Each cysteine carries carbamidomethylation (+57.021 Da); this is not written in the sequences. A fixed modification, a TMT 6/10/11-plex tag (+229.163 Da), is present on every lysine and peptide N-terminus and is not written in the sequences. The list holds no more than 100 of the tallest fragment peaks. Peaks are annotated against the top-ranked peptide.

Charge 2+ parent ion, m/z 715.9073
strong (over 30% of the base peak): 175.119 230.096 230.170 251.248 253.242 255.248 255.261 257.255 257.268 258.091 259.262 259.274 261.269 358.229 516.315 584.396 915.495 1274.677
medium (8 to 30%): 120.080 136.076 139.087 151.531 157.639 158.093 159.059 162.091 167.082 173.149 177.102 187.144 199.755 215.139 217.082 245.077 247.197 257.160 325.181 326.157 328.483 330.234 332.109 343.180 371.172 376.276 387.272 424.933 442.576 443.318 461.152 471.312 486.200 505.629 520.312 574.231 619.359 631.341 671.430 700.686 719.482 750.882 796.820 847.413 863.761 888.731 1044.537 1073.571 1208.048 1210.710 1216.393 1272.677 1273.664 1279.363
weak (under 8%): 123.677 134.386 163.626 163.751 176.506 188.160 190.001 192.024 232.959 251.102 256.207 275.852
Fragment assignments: [(175.119, "y1+"), (387.272, "y3+"), (516.315, "y4+"), (631.341, "y5+"), (847.413, "y7+"), (1073.571, "y9+"), (358.229, "b1+"), (471.312, "b2+"), (584.396, "b3+"), (671.430, "b4+"), (915.495, "b6+"), (1044.537, "b7+"), (158.093, "y1-NH3+"), (257.160, "y2-NH3+"), (330.234, "a1+"), (443.318, "a2+"), (332.109, "int. SED"), (461.152, "int. SEDE"), (230.170, "intact tag")]
Match: QILSEDELVR (confidence 99%)
Modified residues: only the fixed ones
Elemental formula: C59[13C]4H108N15[15N]O21
Theoretical neutral mass: 1429.7979 Da
Precursor mass error: +1.5 ppm
Bonds covered: 8 of 9

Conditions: The sample material stems from Mytilus galloprovincialis. Experimental condition: material: oocytes; multiplexed conditions: seawater control, DMSO 1.5 M, ethylene glycol 1.5 M, each cryoprotectant with flash freezing or monitored slow freezing; fraction: 2. Proteins were proteolysed with trypsin. MS/MS acquired on LTQ Orbitrap Elite.